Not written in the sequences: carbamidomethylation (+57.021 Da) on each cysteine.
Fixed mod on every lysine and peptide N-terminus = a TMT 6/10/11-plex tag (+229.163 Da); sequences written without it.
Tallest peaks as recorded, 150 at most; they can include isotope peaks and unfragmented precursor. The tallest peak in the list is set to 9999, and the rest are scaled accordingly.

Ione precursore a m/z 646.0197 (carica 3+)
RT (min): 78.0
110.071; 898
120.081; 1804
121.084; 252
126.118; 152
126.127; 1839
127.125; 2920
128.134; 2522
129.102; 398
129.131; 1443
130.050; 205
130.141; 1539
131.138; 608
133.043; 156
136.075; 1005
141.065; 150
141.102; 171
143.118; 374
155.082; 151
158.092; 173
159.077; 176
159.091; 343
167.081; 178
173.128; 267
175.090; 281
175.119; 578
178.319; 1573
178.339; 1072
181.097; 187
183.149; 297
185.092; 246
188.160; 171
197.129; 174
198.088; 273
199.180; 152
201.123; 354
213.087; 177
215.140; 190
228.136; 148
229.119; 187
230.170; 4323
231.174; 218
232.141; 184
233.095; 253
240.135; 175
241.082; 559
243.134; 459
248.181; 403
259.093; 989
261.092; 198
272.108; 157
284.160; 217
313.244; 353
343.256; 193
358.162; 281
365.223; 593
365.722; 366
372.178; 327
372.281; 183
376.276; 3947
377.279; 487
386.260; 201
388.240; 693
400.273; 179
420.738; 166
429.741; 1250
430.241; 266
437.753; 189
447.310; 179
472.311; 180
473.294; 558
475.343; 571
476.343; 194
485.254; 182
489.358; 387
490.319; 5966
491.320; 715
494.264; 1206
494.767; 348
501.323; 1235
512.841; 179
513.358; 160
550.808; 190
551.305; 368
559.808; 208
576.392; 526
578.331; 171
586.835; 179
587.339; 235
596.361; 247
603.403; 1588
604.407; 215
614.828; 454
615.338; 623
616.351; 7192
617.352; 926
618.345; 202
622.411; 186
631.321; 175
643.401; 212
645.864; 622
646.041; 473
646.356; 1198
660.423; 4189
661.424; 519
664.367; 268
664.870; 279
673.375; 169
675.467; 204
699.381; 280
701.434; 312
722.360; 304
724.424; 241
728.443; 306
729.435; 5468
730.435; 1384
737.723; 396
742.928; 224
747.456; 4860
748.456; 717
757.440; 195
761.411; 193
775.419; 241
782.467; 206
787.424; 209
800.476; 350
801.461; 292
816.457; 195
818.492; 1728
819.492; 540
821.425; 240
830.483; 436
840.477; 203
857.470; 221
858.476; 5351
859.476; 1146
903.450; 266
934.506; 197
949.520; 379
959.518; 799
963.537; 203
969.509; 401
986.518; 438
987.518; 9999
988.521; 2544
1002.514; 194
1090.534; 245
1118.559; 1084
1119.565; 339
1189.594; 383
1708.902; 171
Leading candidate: SAIDLEEMASGLNK (prob. 0.99)
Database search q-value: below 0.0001; Organism: Homo sapiens; Neutral mass: 1935.037 Da
Annotated peaks: 987.518 b7 | 616.351 b4 | 490.319 y2 | 729.435 b5 | 858.476 b6 | 747.456 y5 | 230.170 intact tag | 660.423 y4 | 376.276 y1 | 127.125 tag reporter | 988.521 b7 13C | 128.134 tag reporter | 126.127 tag reporter | 818.492 y6 | 603.403 y3 | 130.141 tag reporter | 129.131 tag reporter | 730.435 b5 13C | 501.323 b3 | 859.476 b6 13C | 1118.559 b8 | 259.093 int. EE | 617.352 b4 13C | 959.518 a7 | 748.456 y5 13C | 491.320 y2 13C | 388.240 b2 | 131.138 tag reporter | 365.223 y5-H2O²⁺ | 241.082 int. EE-H2O | 473.294 y2-NH3 | 819.492 y6 13C | 661.424 y4 13C | 377.279 y1 13C | 243.134 int. LE | 830.483 a6 | 969.509 b7-H2O | 1189.594 b9 | 365.722 y5-H2O²⁺ 13C | 201.123 int. ID-CO | 800.476 y6-H2O | 1119.565 b8 13C | 372.178 int. LEE | 801.461 y6-NH3 | 358.162 int. DLE | 233.095 int. EM-CO | 231.174 intact tag 13C | 604.407 y3 13C | 643.401 y4-NH3 | 261.092 int. EM | 215.140 int. LE-CO | 229.119 int. ID | 472.311 y2-H2O | 159.077 int. AS | 126.118 tag reporter | 141.065 int. AS-H2O | 228.136 int. LN

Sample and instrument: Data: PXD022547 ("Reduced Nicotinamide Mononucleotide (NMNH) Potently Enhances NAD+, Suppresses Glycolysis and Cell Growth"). The sample analysed here came from Homo sapiens. Sample details: material: cultured cells. Protease used: trypsin. Peptides were fragmented with HCD and the spectra were recorded on Orbitrap Fusion Lumos.